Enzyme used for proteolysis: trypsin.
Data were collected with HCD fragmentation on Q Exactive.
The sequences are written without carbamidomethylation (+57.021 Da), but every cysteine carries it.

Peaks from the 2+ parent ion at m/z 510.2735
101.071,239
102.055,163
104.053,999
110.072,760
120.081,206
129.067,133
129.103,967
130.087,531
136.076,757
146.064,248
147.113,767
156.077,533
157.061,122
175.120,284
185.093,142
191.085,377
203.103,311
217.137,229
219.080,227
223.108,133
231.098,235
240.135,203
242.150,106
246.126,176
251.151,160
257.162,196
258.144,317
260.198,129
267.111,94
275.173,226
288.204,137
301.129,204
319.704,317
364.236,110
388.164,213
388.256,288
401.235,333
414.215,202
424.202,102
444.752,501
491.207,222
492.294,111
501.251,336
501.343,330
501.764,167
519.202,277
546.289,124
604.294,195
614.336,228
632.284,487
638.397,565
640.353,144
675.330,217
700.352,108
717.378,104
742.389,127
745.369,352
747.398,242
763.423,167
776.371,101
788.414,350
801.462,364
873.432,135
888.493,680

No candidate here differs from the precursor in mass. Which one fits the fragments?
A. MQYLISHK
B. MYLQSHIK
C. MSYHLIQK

The answer is C. How many b and y ions does each candidate match? 4 for A, 5 for B and 15 for C.

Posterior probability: 0.90
Fragment ions: Imm-Q (101.071), Imm-M (104.053), Imm-H (110.072), y1-H2O (129.103), y1-NH3 (130.087), Imm-Y (136.076), y1 (147.113), a2 (191.085), b2 (219.080), int. IQ (242.150), int. HL (251.151), y2-H2O (257.162), y2-NH3 (258.144), y2 (275.173), int. YH (301.129), y5++ (319.704), int. HLI (364.236), int. SYH (388.164), y3 (388.256), y6++ (401.235), int. YHL (414.215), y7++ (444.752), a4 (491.207), int. HLIQ (492.294), y4 (501.343), precursor-NH3++ (501.764), b4 (519.202), a5 (604.294), b5 (632.284), y5 (638.397), a6 (717.378), b6 (745.369), y6 (801.462), b7 (873.432), y7 (888.493)